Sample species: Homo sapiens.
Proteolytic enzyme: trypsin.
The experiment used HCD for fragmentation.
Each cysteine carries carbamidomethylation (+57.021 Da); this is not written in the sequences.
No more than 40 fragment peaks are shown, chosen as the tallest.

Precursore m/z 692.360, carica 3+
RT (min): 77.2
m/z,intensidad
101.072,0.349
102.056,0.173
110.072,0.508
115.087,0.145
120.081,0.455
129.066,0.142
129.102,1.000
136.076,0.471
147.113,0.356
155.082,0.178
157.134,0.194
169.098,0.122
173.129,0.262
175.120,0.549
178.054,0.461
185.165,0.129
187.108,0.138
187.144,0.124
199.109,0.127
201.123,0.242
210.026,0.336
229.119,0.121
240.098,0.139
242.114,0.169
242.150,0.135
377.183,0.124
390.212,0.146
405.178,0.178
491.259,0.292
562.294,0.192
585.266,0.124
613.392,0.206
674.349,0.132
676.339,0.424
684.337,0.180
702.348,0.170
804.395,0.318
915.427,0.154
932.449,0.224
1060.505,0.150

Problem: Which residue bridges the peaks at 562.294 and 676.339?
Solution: The residue matching the gap of 114.045 is asparagine (N), residue mass 114.043.

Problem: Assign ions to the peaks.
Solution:
| m/z | ion |
|---|---|
| 175.12 | y1 |
| 390.21 | y3 |
| 491.26 | y4 |
| 562.29 | y5 |
| 676.34 | y6 |
| 804.40 | y7 |
| 932.45 | y8 |
| 1060.51 | y9 |
| 201.12 | b2 |
| 702.35 | b7 |
| 915.43 | y8-NH3 |
| 684.34 | b7-H2O |
| 173.13 | a2 |
| 674.35 | a7 |
| 242.11 | int SPG |
| 405.18 | int PGSY |
| 101.07 | immonium Q |
| 136.08 | immonium Y |

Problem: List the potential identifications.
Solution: LSPGSYPTVIQQQNATSQR
Probability: 90%